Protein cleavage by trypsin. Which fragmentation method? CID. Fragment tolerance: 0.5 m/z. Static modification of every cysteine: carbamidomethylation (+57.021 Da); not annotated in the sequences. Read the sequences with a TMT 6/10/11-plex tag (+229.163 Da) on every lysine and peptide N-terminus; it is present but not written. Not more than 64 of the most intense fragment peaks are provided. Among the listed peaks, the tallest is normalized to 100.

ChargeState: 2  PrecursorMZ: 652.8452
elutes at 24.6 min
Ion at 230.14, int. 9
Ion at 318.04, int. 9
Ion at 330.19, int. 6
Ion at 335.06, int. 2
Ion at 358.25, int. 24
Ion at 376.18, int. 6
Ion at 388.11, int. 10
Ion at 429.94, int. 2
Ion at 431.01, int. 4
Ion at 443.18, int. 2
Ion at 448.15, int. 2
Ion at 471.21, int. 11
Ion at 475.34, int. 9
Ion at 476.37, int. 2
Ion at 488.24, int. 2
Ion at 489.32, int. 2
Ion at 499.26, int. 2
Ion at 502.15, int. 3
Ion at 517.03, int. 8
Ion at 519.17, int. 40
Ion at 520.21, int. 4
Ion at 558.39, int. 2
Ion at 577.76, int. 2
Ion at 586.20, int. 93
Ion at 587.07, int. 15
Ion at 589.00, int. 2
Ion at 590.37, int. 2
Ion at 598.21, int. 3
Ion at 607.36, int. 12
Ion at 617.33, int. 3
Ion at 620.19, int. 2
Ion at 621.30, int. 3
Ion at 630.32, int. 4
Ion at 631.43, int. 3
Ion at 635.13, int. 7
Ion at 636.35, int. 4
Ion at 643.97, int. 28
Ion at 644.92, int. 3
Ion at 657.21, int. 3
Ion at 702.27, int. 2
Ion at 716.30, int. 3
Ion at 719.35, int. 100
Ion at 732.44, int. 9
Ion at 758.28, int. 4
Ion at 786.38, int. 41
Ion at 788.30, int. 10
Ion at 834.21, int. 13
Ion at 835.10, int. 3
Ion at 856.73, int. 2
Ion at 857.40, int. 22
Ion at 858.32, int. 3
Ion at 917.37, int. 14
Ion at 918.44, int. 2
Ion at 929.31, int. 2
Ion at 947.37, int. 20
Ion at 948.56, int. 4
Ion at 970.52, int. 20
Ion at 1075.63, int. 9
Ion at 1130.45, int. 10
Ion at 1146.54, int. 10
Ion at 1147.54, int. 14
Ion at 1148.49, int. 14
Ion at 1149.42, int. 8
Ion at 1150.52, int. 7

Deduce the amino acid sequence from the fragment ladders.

Precursor at m/z 652.8452 and 2+, hence neutral mass 1303.676 Da.

y ladder as read from the C-terminus, with water plus a proton (19.018) as the base:
y2 335.06: +316.04 = a gap that could be C(+57.02) + R
y3 448.15: +113.09 = L/I
y4 519.17: +71.02 = A
y6 719.35: +200.18 = a gap that could be A + E, or L/I + S, or T + V
y7 834.21: +114.86 = D
y8 947.37: +113.16 = L/I
Between the last y ion and the whole peptide (MH+): 357.31 = Q with the terminal +229.16

b-ion ladder, read starting at the N-terminus, from a single proton (1.007):
b1 358.25: +357.24 = Q with the terminal +229.16
b2 471.21: +112.96 = L/I
b3 586.20: +114.99 = D
b4 657.21: +71.01 = A
b5 786.38: +129.17 = E
b6 857.40: +71.02 = A
b7 970.52: +113.12 = L/I
b8 1130.45: +159.93 = C(+57.02)
The gap from the last b ion to the whole peptide (MH+, less water) is 156.22, which corresponds to R

With a calculated mass of 1303.676 Da, QLDAEALCR is the matched peptide. Note that the steps do not separate L from I.

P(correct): 0.99
Peak identities: y2-NH3 318.04, a1 330.19, y2 335.06, b1 358.25, a2 443.18, y3 448.15, b2 471.21, y4-NH3 502.15, y4 519.17, y4 iso1 520.21, a3 558.39, b3 586.20, b3 iso1 587.07, prec-H2O(2+) 643.97, b4 657.21, y6-NH3 702.27, y6 719.35, b5 786.38, y7 834.21, y7 iso1 835.10, b6 857.40, b6 iso1 858.32, y8-H2O 929.31, y8 947.37, y8 iso1 948.56, b7 970.52, b8 1130.45